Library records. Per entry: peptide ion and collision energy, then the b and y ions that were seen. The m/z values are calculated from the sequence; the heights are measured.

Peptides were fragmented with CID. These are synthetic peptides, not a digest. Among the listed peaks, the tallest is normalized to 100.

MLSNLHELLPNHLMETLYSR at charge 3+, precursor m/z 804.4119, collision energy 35
245.132 3 b2
262.151 3 y2
332.164 5 b3
348.679 3 b6++
384.698 2 y6++
413.200 3 b7++
425.214 8 y3
446.207 5 b4
469.742 2 b8++
506.760 2 y8++
526.284 7 b9++
538.298 9 y4
559.291 8 b5
574.810 4 b10++
575.290 21 y9++
631.832 5 b11++
639.346 23 y5
680.838 68 y11++
696.350 14 b6
700.361 35 b12++
737.380 25 y12++
756.903 27 b13++
768.389 43 y6
793.922 19 y13++
822.423 14 b14++
825.392 12 b7
858.443 19 y14++
886.945 15 b15++
899.429 100 y7
926.972 68 y15++
937.469 6 b16++
938.476 22 b8
983.514 17 y16++
994.011 8 b17++
1012.513 46 y8
1040.536 17 y17++
1051.560 62 b9
1075.542 23 b18++
1084.052 41 y18++
1119.058 6 b19++
1140.594 11 y19++
1148.613 4 b10
1149.572 8 y9
1262.656 15 b11
1263.615 11 y10
1360.668 17 y11
1399.715 1 b12
1473.752 1 y12
1586.836 1 y13

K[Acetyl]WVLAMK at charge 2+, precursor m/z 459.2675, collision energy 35
147.113 9 y1
278.153 20 y2
349.190 26 y3
357.192 44 b2
561.343 100 y5
569.345 7 b4
640.382 13 b5
747.422 19 y6
771.422 15 b6

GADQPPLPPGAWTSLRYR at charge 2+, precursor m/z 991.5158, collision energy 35
652.349 4 y11++
679.341 2 b7
757.417 6 y13++
776.394 2 b8
805.944 22 y14++
869.973 100 y15++
927.487 5 y16++
1288.632 3 b13
1303.691 4 y11
1513.827 2 y13

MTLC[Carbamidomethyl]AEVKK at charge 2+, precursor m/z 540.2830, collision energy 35
233.095 22 b2
275.208 16 y2
374.276 25 y3
424.239 100 y7++
467.230 16 b8++
474.763 59 y8++
503.319 22 y4
506.210 12 b4
574.356 38 y5
706.290 9 b6
734.387 84 y6
805.358 16 b7
847.471 94 y7
933.453 28 b8
948.518 28 y8

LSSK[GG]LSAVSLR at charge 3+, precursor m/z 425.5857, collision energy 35
175.119 7 y1
188.121 3 y3++
201.123 21 b2
237.655 16 y4++
265.650 2 b4++
273.174 13 y5++
288.155 21 b3
316.690 28 y6++
322.192 16 b5++
365.708 27 b6++
373.232 6 y7++
375.235 100 y3
401.227 69 b7++
450.761 45 b8++
474.303 89 y4
494.301 9 y8++
530.293 15 b4
537.817 59 y9++
545.341 41 y5
550.819 3 b10++
581.333 53 y10++
632.373 20 y6
643.377 23 b5
730.409 10 b6
745.457 1 y7
801.446 13 b7

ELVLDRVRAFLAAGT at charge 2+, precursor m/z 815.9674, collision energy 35
243.134 1 b2
342.202 2 b3
491.296 2 b8++
526.814 1 b9++
531.314 100 y10++
570.313 2 b5
588.828 2 y11++
600.348 6 b10++
645.370 3 y12++
656.890 8 b11++
692.409 9 b12++
694.904 3 y13++
726.414 7 b6
727.928 9 b13++
751.446 33 y14++
756.438 18 b14++
806.452 23 y8
825.483 2 b7
905.520 9 y9
981.584 4 b8
1061.621 3 y10

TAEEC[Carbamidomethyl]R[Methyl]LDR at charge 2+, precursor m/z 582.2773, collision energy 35
175.119 20 y1
287.177 1 y4++
290.146 2 y2
302.135 2 b3
367.192 25 y5++
403.230 5 y3
431.714 20 y6++
495.221 2 b8++
496.235 9 y7++
531.753 4 y8++
573.347 55 y4
733.377 2 y5
761.325 2 b6
874.409 2 b7
989.436 100 b8
991.463 1 y7

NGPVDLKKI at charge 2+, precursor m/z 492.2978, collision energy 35
172.072 3 b2
260.197 12 y2
269.124 1 b3
362.703 1 b7++
368.193 3 b4
388.292 3 y3
406.766 23 y7++
426.751 32 b8++
435.276 57 y8++
483.220 100 b5
501.376 5 y4
596.304 3 b6
616.403 7 y5
715.471 1 y6
724.399 5 b7
812.524 6 y7
852.494 3 b8
869.545 2 y8

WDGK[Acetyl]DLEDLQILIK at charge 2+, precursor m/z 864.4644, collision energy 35
260.197 7 y2
302.114 5 b2
359.135 6 b3
373.281 27 y3
421.771 1 y7++
486.365 26 y4
501.214 1 b8++
529.241 16 b4
557.756 2 b9++
600.348 2 y10++
614.424 26 y5
621.786 4 b10++
644.267 17 b5
678.328 13 b11++
685.401 2 y11++
713.911 10 y12++
727.508 30 y6
734.870 6 b12++
757.352 15 b6
771.425 3 y13++
791.412 5 b13++
842.535 66 y7
886.394 11 b7
971.577 84 y8
1001.421 14 b8
1084.661 59 y9
1114.505 11 b9
1199.688 100 y10
1242.564 18 b10
1355.648 25 b11
1369.794 7 y11
1426.815 25 y12
1468.732 15 b12
1541.842 6 y13
1581.816 13 b13

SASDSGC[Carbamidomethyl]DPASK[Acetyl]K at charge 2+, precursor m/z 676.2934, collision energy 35
246.108 3 b3
317.218 14 y2
361.135 9 b4
404.250 29 y3
448.167 11 b5
452.713 2 y8++
475.287 4 y4
496.229 12 y9++
505.189 5 b6
553.743 6 y10++
572.340 93 y5
597.259 100 y11++
632.777 5 y12++
665.220 9 b7
687.367 30 y6
780.246 45 b8
847.398 25 y7
877.299 1 b9
904.419 58 y8
948.336 19 b10
991.451 41 y9
1035.368 9 b11
1106.478 15 y10
1193.510 10 y11
1205.474 16 b12

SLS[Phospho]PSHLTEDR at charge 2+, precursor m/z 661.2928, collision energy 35
201.123 5 b2
290.146 17 y2
368.122 7 b3
385.693 12 y6++
419.188 8 y3
429.209 4 y7++
477.736 100 y8++
520.236 19 y4
552.207 8 b5
561.235 54 y9++
574.237 11 b10++
617.777 4 y10++
633.320 18 y5
689.265 4 b6
770.379 10 y6
802.349 5 b7
857.411 3 y7
903.397 2 b8
954.464 51 y8
1032.440 5 b9
1121.462 1 y9
1147.467 3 b10